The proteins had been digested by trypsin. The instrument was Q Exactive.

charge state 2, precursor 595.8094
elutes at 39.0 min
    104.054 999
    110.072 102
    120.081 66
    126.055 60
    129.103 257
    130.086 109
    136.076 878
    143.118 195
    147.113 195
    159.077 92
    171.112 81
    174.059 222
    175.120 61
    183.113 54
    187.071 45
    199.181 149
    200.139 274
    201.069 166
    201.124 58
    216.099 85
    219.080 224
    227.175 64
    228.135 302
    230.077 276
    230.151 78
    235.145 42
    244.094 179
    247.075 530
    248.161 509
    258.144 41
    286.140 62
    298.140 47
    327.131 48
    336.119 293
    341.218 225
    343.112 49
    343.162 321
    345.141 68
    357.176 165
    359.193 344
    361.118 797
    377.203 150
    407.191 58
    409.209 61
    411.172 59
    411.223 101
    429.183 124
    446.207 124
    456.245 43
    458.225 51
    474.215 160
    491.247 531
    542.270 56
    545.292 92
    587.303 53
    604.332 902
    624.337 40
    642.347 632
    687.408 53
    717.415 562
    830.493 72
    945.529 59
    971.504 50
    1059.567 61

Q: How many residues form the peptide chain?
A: Its length is 10 residues.

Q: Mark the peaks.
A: 147.11 is y1+ +K, 248.16 is y2+ +T, 377.20 is y3+ +E, 491.25 is y4+ +N, 604.33 is y5+ +I, 717.42 is y6+ +I, 830.49 is y7+ +L, 1059.57 is y9+ +DN, 247.08 is b2+ +MD, 361.12 is b3+ +N, 129.10 is y1-H2O+, 130.09 is y1-NH3+, 230.15 is y2-H2O+, 359.19 is y3-H2O+, 474.22 is y4-NH3+, 219.08 is a2+, 199.18 is internal LI-CO, 200.14 is internal NL-CO, 216.10 is internal NE-CO, 227.18 is internal LI, 228.14 is internal NL, 230.08 is internal DN, 244.09 is internal NE, 327.13 is internal NET-H2O, 341.22 is internal NLI, 343.16 is internal DNL, 345.14 is internal NET, 357.18 is internal INE, 456.25 is internal DNLI, 458.23 is internal INET, 104.05 is M immonium

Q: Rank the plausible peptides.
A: MDNLIINETK (99%)